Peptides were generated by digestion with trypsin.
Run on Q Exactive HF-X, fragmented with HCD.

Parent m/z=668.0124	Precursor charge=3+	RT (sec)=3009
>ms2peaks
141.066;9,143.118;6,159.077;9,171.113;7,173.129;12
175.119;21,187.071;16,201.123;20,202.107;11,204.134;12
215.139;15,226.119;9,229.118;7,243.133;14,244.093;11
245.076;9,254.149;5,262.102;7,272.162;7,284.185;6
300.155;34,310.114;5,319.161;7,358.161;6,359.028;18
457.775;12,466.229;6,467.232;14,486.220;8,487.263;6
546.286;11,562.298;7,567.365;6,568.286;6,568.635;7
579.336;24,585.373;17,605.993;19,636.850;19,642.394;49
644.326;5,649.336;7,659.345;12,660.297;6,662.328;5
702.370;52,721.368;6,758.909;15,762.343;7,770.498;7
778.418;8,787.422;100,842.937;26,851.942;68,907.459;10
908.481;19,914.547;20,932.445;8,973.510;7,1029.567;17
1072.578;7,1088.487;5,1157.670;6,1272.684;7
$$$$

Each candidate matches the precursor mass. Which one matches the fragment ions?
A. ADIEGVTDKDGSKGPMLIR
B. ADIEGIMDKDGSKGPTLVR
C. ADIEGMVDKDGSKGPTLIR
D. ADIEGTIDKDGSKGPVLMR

ADIEGIMDKDGSKGPTLVR, option B.

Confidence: confident
Explained peaks:
- y1, 175.119
- y5, 585.373
- y6, 642.394
- y9, 914.547
- y9^2+, 457.775
- y10, 1029.567
- y11, 1157.670
- y11^2+, 579.336
- y12, 1272.684
- y12^2+, 636.850
- y13^2+, 702.370
- y14^2+, 758.909
- y15^2+, 787.422
- y16^2+, 851.942
- y17^2+, 908.481
- y17^3+, 605.993
- b2, 187.071
- b3, 300.155
- b5, 486.220
- b10, 1088.487
- y5-H2O, 567.365
- y5-H2O^2+, 284.185
- y15-H2O^2+, 778.418
- y16-H2O^2+, 842.937
- a2, 159.077
- a3, 272.162
- internal-GI-CO, 143.118
- internal-GI, 171.113
- internal-DI-CO, 201.123
- internal-TL, 215.139
- internal-DI, 229.118
- internal-IE, 243.133
- internal-DIE, 358.161